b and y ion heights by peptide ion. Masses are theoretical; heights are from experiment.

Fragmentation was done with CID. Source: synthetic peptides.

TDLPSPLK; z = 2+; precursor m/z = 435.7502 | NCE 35
<pre>
147.11	3% y1
217.08	28% b2
327.71	11% y6++
330.17	34% b3
357.25	4% y3
427.22	18% b4
444.28	5% y4
514.25	2% b5
541.33	100% y5
654.42	49% y6
724.39	3% b7
769.45	2% y7
</pre>

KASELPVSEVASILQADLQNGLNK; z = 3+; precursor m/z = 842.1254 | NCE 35
<pre>
261.16	17% y2
374.24	8% y3
416.21	7% b4
431.26	30% y4
471.25	2% b9++
520.78	5% b10++
529.30	50% b5
545.30	82% y5
550.79	6% y10++
556.30	11% b11++
599.82	10% b12++
607.33	14% y11++
626.35	1% b6
656.36	56% b13++
663.87	5% y12++
673.36	54% y6
707.39	4% y13++
712.90	31% b14++
725.42	11% b7
742.91	4% y14++
776.93	51% b15++
786.45	34% y7
792.44	3% y15++
812.45	99% b8
869.96	52% b17++
900.48	2% y17++
901.47	100% y8
926.51	46% b18++
941.49	15% b9
950.01	1% y18++
972.51	81% y9
990.54	100% b19++
998.54	8% y19++
1040.56	11% b10
1047.56	62% b20++
1055.08	2% y20++
1076.07	24% b21++
1100.57	65% y10
1111.60	14% b11
1119.60	2% y21++
1132.61	84% b22++
1163.12	1% y22++
1189.63	75% b23++
1198.63	16% b12
1213.65	38% y11
1311.72	30% b13
1326.74	2% y12
1413.77	4% y13
1424.80	10% b14
</pre>

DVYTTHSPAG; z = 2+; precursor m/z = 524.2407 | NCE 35
<pre>
215.10	35% b2
244.13	7% y3
331.16	12% y4
378.17	16% b3
417.19	100% y8++
451.21	17% b8++
466.73	5% y9++
468.22	15% y5
479.21	13% b4
486.72	90% b9++
569.27	15% y6
670.32	49% y7
717.32	9% b6
804.35	13% b7
833.38	100% y8
</pre>

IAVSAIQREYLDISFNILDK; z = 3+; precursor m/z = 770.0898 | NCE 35
<pre>
262.14	7% y2
284.20	2% b3
371.23	1% b4
375.22	8% y3
420.26	2% b8++
442.27	5% b5
475.27	4% y8++
484.78	9% b9++
488.31	6% y4
532.78	1% y9++
555.35	2% b6
566.31	29% b10++
589.33	4% y10++
602.35	19% y5
622.85	22% b11++
670.86	3% y11++
680.37	100% b12++
683.41	5% b7
735.38	5% y12++
736.91	42% b13++
749.42	42% y6
780.43	5% b14++
813.43	8% y13++
836.45	71% y7
839.51	6% b8
853.96	3% b15++
877.46	18% y14++
910.98	11% b16++
934.00	21% y15++
949.54	21% y8
967.52	30% b17++
968.55	24% b9
969.52	19% y16++
1013.04	24% y17++
1024.06	39% b18++
1062.57	31% y18++
1064.56	31% y9
1081.58	10% b19++
1098.09	1% y19++
1131.62	10% b10
1177.65	9% y10
1244.70	4% b11
1340.71	4% y11
1359.73	5% b12
1472.81	3% b13
</pre>

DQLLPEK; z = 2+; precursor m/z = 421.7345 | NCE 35
<pre>
147.11	2% y1
244.09	53% b2
357.18	28% b3
364.22	2% y6++
373.21	53% y3
470.26	24% b4
486.29	37% y4
599.38	100% y5
696.36	3% b6
</pre>